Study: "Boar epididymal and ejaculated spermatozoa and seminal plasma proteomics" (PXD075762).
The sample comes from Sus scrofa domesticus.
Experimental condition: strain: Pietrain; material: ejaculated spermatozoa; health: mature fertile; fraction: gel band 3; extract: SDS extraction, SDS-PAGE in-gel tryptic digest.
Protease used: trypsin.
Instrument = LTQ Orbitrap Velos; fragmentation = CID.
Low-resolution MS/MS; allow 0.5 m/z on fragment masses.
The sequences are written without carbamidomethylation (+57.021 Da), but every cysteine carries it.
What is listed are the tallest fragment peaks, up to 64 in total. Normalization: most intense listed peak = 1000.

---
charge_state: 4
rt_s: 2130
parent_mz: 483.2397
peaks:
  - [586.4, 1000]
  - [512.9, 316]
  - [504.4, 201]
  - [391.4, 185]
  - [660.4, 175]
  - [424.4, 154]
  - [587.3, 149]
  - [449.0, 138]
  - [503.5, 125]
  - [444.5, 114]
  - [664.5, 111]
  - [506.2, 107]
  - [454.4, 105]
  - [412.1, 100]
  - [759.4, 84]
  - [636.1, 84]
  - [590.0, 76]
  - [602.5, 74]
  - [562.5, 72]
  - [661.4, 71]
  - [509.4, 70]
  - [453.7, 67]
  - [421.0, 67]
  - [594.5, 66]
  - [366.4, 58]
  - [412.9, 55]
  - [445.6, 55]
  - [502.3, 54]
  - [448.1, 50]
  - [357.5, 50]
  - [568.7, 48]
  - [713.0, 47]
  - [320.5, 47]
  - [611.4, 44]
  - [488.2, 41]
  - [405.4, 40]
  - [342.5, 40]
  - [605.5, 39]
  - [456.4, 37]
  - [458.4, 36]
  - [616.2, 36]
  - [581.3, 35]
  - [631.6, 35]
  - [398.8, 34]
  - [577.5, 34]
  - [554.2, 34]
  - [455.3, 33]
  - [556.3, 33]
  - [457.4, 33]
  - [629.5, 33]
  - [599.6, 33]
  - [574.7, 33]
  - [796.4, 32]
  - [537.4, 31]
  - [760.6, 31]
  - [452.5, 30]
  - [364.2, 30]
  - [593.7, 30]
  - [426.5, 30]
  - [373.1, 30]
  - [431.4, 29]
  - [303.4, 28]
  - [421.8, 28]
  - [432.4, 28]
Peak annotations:
y7 2+	449.0
y8 2+ +Q	512.9
y9 2+ +M(ox)	586.4
y9 3+	391.4
y10 2+ +V	636.1
y10 3+	424.4
y11 2+ +G	664.5
b4	506.2
b6 +PG	660.4
b7 +V	759.4
b6 isotope	661.4
b7 isotope	760.6
Possible peptides:
* KFETPGVM(ox)QFTSEEKR (firm)
Chemical formula: C84H132N22O28S | Calculated mass: 1928.9302 Da | Precursor error: -0.3 ppm | Matched intensity: 47% | Bond coverage: 6 of 15 | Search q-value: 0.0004 | Observed mass: 1928.930 Da | Order not fixed by the main ion series: K1-T4, F10-R16